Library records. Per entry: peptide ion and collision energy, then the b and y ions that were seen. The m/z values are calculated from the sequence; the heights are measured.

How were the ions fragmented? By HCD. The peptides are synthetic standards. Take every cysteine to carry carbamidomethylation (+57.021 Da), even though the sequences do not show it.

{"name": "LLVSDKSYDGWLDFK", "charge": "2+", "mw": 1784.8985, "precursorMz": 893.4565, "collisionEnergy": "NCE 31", "peak_mz": [147.113, 227.175, 294.181, 409.208, 522.292, 730.838, 765.393, 780.372, 836.914, 1043.483, 1130.515, 1460.669], "h": [56, 100, 97, 40, 12, 18, 48, 50, 14, 13, 55, 19], "annotation": ["y1", "b2", "y2", "y3", "y4", "y12++", "y6", "y13++", "y14++", "y8", "y9", "y12"]}

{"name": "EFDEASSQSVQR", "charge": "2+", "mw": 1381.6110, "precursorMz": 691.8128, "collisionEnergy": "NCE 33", "peak_mz": [175.119, 277.118, 303.178, 392.145, 402.246, 489.278, 617.337, 627.291, 704.369, 791.401, 862.438, 991.480, 1106.507], "h": [21, 7, 14, 12, 6, 27, 14, 5, 44, 100, 63, 17, 42], "annotation": ["y1", "b2", "y2", "b3", "y3", "y4", "y5", "y11++", "y6", "y7", "y8", "y9", "y10"]}

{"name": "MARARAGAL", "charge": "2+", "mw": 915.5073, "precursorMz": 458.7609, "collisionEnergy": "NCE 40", "peak_mz": [132.102, 203.085, 203.139, 279.672, 293.666, 359.186, 487.299, 558.336], "h": [100, 27, 39, 15, 29, 31, 20, 98], "annotation": ["y1", "b2", "y2", "y6++", "b5++", "b3", "y5", "y6"]}

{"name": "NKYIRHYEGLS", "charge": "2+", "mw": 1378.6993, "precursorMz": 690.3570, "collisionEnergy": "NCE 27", "peak_mz": [243.145, 406.208, 552.783, 569.288, 581.294, 637.836, 861.421, 974.505, 975.516, 1137.569], "h": [13, 14, 29, 9, 33, 100, 18, 25, 20, 72], "annotation": ["b2", "b3", "b8++", "y9++", "b9++", "b10++", "y7", "y8", "b7", "y9"]}